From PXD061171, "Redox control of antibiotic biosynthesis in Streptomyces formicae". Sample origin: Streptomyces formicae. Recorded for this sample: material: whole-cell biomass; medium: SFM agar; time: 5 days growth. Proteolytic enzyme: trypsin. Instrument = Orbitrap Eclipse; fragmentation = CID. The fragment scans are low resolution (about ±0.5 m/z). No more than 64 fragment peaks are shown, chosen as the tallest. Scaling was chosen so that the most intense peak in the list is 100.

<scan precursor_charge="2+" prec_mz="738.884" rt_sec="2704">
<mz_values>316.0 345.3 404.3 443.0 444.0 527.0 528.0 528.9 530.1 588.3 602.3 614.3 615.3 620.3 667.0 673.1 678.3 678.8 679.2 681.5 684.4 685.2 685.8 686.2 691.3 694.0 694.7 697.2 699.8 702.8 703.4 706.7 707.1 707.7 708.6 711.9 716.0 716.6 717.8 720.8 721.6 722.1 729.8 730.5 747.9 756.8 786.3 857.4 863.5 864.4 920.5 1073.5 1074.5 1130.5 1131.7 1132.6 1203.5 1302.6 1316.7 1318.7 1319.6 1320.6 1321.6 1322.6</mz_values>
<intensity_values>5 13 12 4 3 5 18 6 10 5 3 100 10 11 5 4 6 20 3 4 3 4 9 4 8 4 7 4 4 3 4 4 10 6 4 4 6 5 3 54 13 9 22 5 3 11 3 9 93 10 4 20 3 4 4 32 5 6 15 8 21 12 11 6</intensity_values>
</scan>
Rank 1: (+304.21)-VSEAGDGPDAVR 0.99
Modifications: a TMTpro tag on the N-terminus; Molecular formula: C55[13C]7H102N16[15N]2O23; Calculated monoisotopic mass: 1475.7541 Da; Intensity explained: 51%; Bonds covered: 8 of 11; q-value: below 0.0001; Residues whose order the peaks leave open: S2-E3, G5-D6, P8-D9
Interpreted peaks: 345.3 y3 | 614.3 y6 | 786.3 y8 | 857.4 y9 | 1073.5 y11 | 404.3 b1 | 620.3 b3 | 691.3 b4 | 863.5 b6 | 920.5 b7 | 1132.6 b9 | 1203.5 b10 | 1302.6 b11 | 602.3 b3-H2O | 730.5 b5-H2O | 729.8 p-H2O^2 | 615.3 y6 13C | 864.4 b6 13C | 1074.5 y11 13C